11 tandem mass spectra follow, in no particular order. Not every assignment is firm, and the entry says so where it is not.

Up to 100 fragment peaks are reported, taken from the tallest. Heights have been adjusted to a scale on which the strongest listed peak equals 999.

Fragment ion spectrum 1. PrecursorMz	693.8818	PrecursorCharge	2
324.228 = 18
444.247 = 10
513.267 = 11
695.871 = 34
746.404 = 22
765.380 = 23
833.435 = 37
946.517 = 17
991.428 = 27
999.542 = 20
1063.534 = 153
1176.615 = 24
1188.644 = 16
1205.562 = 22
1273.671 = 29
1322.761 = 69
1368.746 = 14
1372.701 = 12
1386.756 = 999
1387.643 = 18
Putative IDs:
  LPIPKLEDTM(ox)K(hib) - 0.20
  LPIPK(hib)LEDTM(ox)K - 0.20
Neutral mass: 1385.749 Da
Ions assigned (best match): 1063.53 -> y8; 1176.62 -> y9; 1273.67 -> y10; 324.23 -> b3; 999.54 -> y8-CH4SO; 1386.76 -> p

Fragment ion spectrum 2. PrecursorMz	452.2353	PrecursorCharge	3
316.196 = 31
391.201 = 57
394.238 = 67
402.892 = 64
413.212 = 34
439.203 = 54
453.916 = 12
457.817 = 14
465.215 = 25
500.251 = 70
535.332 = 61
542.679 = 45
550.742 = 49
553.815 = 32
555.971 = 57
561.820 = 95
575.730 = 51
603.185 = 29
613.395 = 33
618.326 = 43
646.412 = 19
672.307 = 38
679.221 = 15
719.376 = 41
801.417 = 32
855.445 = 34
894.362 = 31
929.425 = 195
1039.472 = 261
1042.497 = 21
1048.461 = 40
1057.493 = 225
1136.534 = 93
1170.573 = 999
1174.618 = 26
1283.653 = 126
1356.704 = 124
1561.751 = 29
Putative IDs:
  ALLQGK(lac)GDSEHK - 0.85
Chemical formula: C57H95N17O21 | Matched intensity: 61% | Cleavages seen: 7 of 11 | From protein: Myosin-9 (Myh9, Q8VDD5) | Taxon: Mus musculus | Neutral mass: 1353.684 Da
Ions assigned: 413.21 -> y3; 500.25 -> y4; 672.31 -> y6; 929.43 -> y8; 465.22 -> y8++; 1057.49 -> y9; 1170.57 -> y10; 1283.65 -> y11; 855.45 -> b8; 1039.47 -> y9-H2O

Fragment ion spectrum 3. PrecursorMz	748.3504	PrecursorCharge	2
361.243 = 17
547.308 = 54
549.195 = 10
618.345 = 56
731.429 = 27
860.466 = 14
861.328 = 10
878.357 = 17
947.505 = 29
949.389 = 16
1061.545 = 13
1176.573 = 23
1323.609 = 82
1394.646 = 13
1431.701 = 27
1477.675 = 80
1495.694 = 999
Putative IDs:
  TAM(ox)DNSEIAGEK(hib)K - 0.90
Chemical formula: C60H102N16O26S | Matched intensity: 93% | Cleavages seen: 10 of 12 | From protein: MICOS complex subunit Mic60 (Immt, Q8CAQ8) | Taxon: Mus musculus | Neutral mass: 1494.686 Da
Ions assigned: 361.24 -> y2; 547.31 -> y4; 618.35 -> y5; 731.43 -> y6; 860.47 -> y7; 947.51 -> y8; 1061.55 -> y9; 1176.57 -> y10; 1323.61 -> y11; 1394.65 -> y12; 549.20 -> b5; 878.36 -> b8; 949.39 -> b9; 861.33 -> b8-NH3; 1495.69 -> p

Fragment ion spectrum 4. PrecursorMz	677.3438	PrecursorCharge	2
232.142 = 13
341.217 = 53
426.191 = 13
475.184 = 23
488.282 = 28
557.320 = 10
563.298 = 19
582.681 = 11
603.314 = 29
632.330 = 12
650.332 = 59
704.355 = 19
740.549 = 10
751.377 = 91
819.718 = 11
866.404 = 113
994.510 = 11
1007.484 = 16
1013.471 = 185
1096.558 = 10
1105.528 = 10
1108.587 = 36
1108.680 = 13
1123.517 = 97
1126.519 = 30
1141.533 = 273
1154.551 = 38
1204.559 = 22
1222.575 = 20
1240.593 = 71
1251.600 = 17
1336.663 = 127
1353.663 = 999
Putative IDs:
  LVQFDTSMK(lac)GR - 0.90
Chemical formula: C58H96N16O19S | Matched intensity: 43% | Cleavages seen: 8 of 10 | From protein: Mitochondrial amidoxime reducing component 2 (Mtarc2, Q922Q1) | Taxon: Mus musculus | Neutral mass: 1352.673 Da
Ions assigned: 232.14 -> y2; 563.30 -> y4; 650.33 -> y5; 751.38 -> y6; 866.40 -> y7; 1013.47 -> y8; 1141.53 -> y9; 1240.59 -> y10; 341.22 -> b3; 488.28 -> b4; 603.31 -> b5; 704.36 -> b6; 1123.52 -> y9-H2O; 1222.58 -> y10-H2O; 1105.53 -> b9-NH3

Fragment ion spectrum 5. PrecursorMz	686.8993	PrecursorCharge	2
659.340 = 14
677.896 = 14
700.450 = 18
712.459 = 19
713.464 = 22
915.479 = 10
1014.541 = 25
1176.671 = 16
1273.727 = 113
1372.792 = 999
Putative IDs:
  LMDK(lac)VELLLPK as its M+2 isotope - 0.25
Neutral mass: 1371.784 Da (M+2 peak)
Ions assigned: 712.46 -> y6; 659.34 -> b5; 1014.54 -> b8; 713.46 -> y6 M+1

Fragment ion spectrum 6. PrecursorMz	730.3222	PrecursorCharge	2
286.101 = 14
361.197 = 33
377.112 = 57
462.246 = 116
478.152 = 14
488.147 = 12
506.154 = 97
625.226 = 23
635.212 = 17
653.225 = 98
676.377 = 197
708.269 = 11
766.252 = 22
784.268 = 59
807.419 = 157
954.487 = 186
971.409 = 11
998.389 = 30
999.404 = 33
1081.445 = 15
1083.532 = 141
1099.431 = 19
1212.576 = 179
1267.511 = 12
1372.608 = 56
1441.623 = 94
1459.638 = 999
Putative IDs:
  SC(cam)EEFMK(hib)TWR - 0.90
Chemical formula: C63H94N16O20S2 | Matched intensity: 93% | Cleavages seen: 8 of 9 | From protein: Calbindin (Calb1, P12658) | Taxon: Mus musculus | Neutral mass: 1458.630 Da
Ions assigned: 361.20 -> y2; 462.25 -> y3; 676.38 -> y4; 807.42 -> y5; 954.49 -> y6; 1083.53 -> y7; 1212.58 -> y8; 1372.61 -> y9; 377.11 -> b3; 506.15 -> b4; 653.23 -> b5; 784.27 -> b6; 998.39 -> b7; 1099.43 -> b8; 488.15 -> b4-H2O; 635.21 -> b5-H2O; 766.25 -> b6-H2O; 1081.45 -> b8-H2O; 1267.51 -> b9-H2O; 625.23 -> a5; 1459.64 -> p

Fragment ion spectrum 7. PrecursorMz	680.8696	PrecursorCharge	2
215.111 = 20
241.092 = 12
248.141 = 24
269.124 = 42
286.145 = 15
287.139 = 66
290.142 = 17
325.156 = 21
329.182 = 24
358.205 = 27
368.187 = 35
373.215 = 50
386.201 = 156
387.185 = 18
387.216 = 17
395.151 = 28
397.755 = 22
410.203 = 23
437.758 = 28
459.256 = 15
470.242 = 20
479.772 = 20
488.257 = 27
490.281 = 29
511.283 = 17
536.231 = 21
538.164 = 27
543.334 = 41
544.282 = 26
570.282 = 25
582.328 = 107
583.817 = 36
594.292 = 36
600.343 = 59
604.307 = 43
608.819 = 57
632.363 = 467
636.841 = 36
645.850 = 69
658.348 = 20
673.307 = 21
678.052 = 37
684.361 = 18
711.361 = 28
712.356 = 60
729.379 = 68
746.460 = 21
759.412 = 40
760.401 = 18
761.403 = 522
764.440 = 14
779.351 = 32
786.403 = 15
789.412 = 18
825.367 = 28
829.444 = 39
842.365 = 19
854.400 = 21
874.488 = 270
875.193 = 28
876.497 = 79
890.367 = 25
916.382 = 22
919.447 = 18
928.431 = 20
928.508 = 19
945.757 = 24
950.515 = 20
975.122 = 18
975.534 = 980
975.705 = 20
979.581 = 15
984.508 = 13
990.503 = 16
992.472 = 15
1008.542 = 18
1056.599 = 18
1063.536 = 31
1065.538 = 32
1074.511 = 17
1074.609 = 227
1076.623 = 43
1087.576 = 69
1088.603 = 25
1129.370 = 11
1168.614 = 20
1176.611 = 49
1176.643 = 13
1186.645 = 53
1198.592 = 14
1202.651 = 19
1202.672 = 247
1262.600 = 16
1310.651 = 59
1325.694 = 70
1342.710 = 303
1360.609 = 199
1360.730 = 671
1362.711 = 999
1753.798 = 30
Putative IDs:
  ASQVTLEGDK(hib)VK - 0.70
  ASQVTLEGDKVK(hib) - 0.20
Neutral mass: 1359.725 Da
Ions assigned (best match): 632.36 -> y5; 761.40 -> y6; 874.49 -> y7; 975.53 -> y8; 1074.61 -> y9; 1202.67 -> y10; 287.14 -> b3; 386.20 -> b4; 600.34 -> b6; 729.38 -> b7; 786.40 -> b8; 1056.60 -> y9-H2O; 636.84 -> y11-NH3++; 269.12 -> b3-H2O; 368.19 -> b4-H2O; 582.33 -> b6-H2O; 711.36 -> b7-H2O; 712.36 -> b7-NH3; 1360.73 -> p; 329.18 -> int(QVT)

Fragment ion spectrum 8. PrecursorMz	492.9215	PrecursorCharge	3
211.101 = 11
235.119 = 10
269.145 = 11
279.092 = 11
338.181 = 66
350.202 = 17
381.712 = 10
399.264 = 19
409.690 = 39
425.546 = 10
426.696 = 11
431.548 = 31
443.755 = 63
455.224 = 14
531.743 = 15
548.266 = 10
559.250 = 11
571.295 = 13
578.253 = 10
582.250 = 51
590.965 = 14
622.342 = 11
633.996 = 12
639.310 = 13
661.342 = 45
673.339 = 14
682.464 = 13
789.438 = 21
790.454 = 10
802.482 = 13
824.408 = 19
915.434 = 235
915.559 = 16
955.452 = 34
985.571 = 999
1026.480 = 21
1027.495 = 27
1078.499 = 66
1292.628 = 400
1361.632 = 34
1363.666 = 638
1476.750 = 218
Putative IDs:
  IAK(hib)YPHVEDYR - 0.85
Chemical formula: C68H101N17O20 | Matched intensity: 55% | Cleavages seen: 7 of 10 | From protein: Proteasome activator complex subunit 3 (Psme3, P61290) | Taxon: Mus musculus | Neutral mass: 1475.743 Da
Ions assigned: 338.18 -> y2; 582.25 -> y4; 409.69 -> y6++; 915.43 -> y7; 1078.50 -> y8; 1292.63 -> y9; 431.55 -> y9+++; 1363.67 -> y10; 455.22 -> y10+++; 399.26 -> b3; 673.34 -> y10-H2O++; 1476.75 -> p; 235.12 -> int(PH); 578.25 -> int(PHVED)

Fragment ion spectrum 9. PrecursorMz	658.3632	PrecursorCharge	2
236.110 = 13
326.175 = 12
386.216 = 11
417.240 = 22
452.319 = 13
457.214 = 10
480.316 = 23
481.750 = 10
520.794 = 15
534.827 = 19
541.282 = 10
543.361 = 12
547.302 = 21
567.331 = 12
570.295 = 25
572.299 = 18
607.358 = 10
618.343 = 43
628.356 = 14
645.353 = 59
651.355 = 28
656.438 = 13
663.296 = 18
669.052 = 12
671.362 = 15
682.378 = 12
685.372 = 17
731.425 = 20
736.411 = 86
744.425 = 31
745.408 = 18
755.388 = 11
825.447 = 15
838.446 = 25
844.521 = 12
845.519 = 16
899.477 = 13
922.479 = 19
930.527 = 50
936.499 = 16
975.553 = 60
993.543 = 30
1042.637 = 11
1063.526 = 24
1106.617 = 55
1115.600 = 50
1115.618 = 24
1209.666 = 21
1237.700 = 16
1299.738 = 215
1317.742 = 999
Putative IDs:
  SLGQK(cm)VLDELR - 0.40
Neutral mass: 1314.712 Da
Ions assigned: 417.24 -> y3; 645.35 -> y5; 744.43 -> y6; 930.53 -> y7; 1115.60 -> y9; 572.30 -> b5; 671.36 -> b6; 899.48 -> b8; 520.79 -> y8-H2O++

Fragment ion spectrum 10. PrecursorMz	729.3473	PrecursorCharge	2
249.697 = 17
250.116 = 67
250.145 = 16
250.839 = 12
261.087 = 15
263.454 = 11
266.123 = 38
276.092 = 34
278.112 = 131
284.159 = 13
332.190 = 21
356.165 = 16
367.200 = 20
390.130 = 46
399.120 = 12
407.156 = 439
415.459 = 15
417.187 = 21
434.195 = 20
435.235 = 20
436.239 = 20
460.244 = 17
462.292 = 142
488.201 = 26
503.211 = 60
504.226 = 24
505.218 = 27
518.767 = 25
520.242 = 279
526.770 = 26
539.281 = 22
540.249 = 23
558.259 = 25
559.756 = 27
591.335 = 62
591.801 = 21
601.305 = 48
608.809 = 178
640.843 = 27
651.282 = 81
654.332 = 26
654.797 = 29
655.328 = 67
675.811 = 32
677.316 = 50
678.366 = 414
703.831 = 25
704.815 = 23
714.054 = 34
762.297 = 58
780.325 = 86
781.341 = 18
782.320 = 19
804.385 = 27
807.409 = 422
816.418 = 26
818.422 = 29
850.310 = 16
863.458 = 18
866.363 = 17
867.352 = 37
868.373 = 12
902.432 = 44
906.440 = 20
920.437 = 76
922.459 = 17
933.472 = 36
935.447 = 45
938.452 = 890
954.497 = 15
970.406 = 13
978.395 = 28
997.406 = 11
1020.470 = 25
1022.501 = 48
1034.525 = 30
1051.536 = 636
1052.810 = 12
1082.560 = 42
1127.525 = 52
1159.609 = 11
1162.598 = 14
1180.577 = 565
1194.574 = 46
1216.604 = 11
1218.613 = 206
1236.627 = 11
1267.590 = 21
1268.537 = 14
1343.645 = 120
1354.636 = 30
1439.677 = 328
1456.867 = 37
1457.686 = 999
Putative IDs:
  NYELMESEK(hib)TK - 0.85
  NYELMESEKTK(hib) - 0.05
Chemical formula: C62H100N14O24S | Matched intensity: 69% | Cleavages seen: 8 of 10 | From protein: Erlin-2 (Erlin2, Q8BFZ9) | Taxon: Mus musculus | Neutral mass: 1456.680 Da
Ions assigned (best match): 462.29 -> y3; 591.34 -> y4; 678.37 -> y5; 807.41 -> y6; 938.45 -> y7; 1051.54 -> y8; 1180.58 -> y9; 1343.65 -> y10; 278.11 -> b2; 407.16 -> b3; 520.24 -> b4; 651.28 -> b5; 780.33 -> b6; 867.35 -> b7; 920.44 -> y7-H2O; 261.09 -> b2-NH3; 390.13 -> b3-NH3; 503.21 -> b4-NH3; 978.40 -> b8-H2O; 250.12 -> a2; 1457.69 -> p

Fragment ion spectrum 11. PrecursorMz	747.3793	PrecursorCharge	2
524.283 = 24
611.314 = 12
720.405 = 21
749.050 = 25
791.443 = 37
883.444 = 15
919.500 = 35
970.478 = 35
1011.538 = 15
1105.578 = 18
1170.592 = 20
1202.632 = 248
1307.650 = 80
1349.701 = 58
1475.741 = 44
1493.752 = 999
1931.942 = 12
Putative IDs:
  SVHK(lac)SWDIFFR - 0.40
Neutral mass: 1492.744 Da
Ions assigned: 883.44 -> y6; 970.48 -> y7; 1170.59 -> y8; 1307.65 -> y9; 524.28 -> b4; 611.31 -> b5; 1493.75 -> p

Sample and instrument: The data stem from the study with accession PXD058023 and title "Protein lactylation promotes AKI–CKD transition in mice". The sample was sourced from Mus musculus. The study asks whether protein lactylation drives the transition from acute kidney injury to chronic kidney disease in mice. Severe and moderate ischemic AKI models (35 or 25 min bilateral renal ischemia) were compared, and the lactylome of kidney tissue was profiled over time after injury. The enzyme used for digestion was trypsin. The spectra were recorded on timsTOF Pro. The software merged each recognised isotope cluster into one peak at charge 1.